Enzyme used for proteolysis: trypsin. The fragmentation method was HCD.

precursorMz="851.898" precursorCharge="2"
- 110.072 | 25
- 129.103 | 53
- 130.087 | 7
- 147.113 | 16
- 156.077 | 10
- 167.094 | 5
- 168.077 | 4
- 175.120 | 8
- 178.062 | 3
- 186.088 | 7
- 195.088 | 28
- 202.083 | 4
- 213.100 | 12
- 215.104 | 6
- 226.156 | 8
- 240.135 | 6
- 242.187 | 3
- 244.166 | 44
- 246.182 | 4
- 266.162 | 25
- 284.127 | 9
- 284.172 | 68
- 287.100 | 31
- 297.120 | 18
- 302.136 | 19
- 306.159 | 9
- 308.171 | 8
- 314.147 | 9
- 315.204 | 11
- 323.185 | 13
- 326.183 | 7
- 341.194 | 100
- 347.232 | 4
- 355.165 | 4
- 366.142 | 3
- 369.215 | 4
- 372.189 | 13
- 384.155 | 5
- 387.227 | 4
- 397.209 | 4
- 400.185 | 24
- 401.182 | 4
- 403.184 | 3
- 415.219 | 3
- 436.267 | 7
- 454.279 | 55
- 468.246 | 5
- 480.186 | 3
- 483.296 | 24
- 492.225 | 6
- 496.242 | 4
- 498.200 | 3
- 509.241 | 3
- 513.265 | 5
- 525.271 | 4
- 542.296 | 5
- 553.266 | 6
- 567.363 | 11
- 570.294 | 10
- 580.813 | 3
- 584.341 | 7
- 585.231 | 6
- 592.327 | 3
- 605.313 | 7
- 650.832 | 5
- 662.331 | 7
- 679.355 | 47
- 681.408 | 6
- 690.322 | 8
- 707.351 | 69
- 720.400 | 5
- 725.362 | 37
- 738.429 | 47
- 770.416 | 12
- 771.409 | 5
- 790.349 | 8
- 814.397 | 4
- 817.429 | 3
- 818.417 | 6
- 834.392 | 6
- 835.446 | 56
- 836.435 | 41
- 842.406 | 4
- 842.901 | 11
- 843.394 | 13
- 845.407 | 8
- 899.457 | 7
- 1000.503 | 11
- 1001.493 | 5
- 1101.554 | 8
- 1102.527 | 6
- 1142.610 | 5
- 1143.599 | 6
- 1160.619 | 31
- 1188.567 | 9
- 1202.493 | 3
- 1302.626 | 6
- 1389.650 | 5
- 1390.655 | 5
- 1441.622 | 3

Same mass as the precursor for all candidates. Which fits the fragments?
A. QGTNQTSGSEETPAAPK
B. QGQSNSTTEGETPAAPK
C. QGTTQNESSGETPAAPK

B, peptide QGQSNSTTEGETPAAPK. Matched fragment ions of the b and y series: 8 for A, 15 for B and 7 for C.

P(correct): 99%
Fragment assignments: {"147.113": "y1", "244.166": "y2", "315.204": "y3", "483.296": "y5", "584.341": "y6", "770.416": "y8", "899.457": "y9", "1000.503": "y10", "1101.554": "y11", "1188.567": "y12", "1302.626": "y13", "1389.650": "y14", "186.088": "b2", "314.147": "b3", "401.182": "b4", "129.103": "y1-H2O", "130.087": "y1-NH3", "226.156": "y2-H2O", "369.215": "y4-NH3", "168.077": "b2-H2O", "297.120": "b3-NH3", "384.155": "b4-NH3", "498.200": "b5-NH3", "585.231": "b6-NH3", "1202.493": "b12-H2O", "1441.622": "b15-H2O", "842.901": "precursor-H2O^2", "843.394": "precursor-NH3^2", "1390.655": "y14 M+1"}